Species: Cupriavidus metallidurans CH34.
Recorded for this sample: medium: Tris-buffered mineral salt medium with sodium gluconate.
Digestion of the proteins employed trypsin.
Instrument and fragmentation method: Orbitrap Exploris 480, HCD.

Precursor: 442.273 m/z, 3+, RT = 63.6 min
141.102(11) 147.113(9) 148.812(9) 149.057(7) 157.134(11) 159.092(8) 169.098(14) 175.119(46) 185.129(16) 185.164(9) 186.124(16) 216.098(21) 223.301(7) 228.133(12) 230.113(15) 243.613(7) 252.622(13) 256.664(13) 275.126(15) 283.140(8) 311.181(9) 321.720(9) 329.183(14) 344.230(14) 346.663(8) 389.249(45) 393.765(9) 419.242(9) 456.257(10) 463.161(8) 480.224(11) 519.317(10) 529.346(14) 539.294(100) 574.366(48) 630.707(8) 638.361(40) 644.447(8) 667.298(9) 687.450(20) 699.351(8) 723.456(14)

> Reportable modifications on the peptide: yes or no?
Yes, this peptide carries carbamidomethylation on K8.

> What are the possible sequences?
RPGLDVLK[Carbamidomethyl]TLR (probable)

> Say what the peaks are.
b5 539.294, y4 574.366, y1 175.119, y3 389.249, b6 638.361, y5 687.450, y3-H2O^2+ 186.124, y5^2+ 344.230, y6^2+ 393.765, b3 311.181

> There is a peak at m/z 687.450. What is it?
What appears at m/z 687.450 is y5, namely the last 5 residues (LKTLR), charge 1+.